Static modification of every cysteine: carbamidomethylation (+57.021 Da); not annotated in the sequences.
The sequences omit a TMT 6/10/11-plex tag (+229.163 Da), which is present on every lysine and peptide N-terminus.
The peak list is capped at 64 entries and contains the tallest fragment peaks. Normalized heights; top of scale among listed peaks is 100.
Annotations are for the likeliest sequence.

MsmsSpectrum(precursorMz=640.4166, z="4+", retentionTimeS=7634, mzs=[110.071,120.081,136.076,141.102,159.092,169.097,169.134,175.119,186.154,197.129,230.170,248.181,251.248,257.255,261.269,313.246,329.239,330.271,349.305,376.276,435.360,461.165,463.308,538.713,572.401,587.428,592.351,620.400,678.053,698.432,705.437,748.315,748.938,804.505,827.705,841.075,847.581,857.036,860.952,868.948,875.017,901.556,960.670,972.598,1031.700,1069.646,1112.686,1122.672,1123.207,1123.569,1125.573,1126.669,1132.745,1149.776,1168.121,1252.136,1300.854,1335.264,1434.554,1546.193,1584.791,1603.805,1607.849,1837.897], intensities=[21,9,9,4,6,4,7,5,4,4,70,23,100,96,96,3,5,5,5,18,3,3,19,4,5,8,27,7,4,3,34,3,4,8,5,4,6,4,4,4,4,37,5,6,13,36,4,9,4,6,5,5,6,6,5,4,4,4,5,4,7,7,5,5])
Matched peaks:
* 376.276 = y1+
* 463.308 = y2+
* 592.351 = y3+
* 705.437 = y4+
* 804.505 = y5+
* 901.556 = y6+
* 972.598 = y7+
* 1069.646 = y8+
* 587.428 = b1+
* 847.581 = b3+
* 960.670 = b4+
* 1031.700 = b5+
* 1132.745 = b6+
* 120.081 = immonium F
* 230.170 = whole tag
Peptide candidates:
- KIFLATKPAPVLESK - 99%
Molecular formula: C110[13C]16H212N22[15N]4O28
Calculated mass: 2557.6383 Da
Mass error: -0.4 ppm
Source protein: AP-3 complex subunit beta (MGAL_10B084364, A0A8B6DV25)
Protein positions: 591-605
Measured neutral mass: 2557.637 Da
Residues whose order the peaks leave open: I2-F3

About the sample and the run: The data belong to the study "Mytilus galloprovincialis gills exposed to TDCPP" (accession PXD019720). The sample was taken from Mytilus galloprovincialis. Sample details: run type: fraction series; material: gills; mixed conditions: control, solvent control (acetone) and TDCPP 10 µg/L at 7 and 28 days; extract: high pH reversed-phase peptide fraction; fraction: fraction 8. Protease for the digest: trypsin. The experiment used LTQ Orbitrap Elite as its mass spectrometer.